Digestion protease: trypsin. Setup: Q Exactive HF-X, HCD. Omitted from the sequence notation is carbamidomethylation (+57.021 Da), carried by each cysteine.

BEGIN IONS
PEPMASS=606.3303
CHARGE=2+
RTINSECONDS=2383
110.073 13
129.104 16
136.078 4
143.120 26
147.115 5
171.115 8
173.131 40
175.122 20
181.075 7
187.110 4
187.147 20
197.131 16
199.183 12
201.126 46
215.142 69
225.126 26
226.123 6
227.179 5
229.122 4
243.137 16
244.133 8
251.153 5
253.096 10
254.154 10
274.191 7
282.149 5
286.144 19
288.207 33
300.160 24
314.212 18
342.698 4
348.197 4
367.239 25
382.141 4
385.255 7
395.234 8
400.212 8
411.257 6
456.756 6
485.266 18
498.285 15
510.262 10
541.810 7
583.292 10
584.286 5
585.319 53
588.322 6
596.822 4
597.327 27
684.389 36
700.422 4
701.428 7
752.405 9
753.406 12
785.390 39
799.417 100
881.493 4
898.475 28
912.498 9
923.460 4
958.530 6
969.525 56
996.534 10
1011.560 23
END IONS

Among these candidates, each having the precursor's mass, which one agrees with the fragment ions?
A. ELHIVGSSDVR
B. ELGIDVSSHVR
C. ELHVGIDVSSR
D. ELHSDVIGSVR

B

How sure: 0.99
Assignments:
| m/z | ion |
|---|---|
| 175.122 | y1 |
| 274.191 | y2 |
| 411.257 | y3 |
| 498.285 | y4 |
| 585.319 | y5 |
| 684.389 | y6 |
| 342.698 | y6++ |
| 799.417 | y7 |
| 400.212 | y7++ |
| 912.498 | y8 |
| 456.756 | y8++ |
| 969.525 | y9 |
| 485.266 | y9++ |
| 541.810 | y10++ |
| 243.137 | b2 |
| 300.160 | b3 |
| 225.126 | b2-H2O |
| 282.149 | b3-H2O |
| 395.234 | b4-H2O |
| 510.262 | b5-H2O |
| 215.142 | a2 |
| 597.327 | parent-H2O++ |
| 143.120 | LG-CO internal |
| 171.115 | LG internal |
| 187.110 | VS internal |
| 201.126 | ID-CO internal |
| 229.122 | ID internal |
| 286.144 | GID internal |
| 110.073 | imm(H) |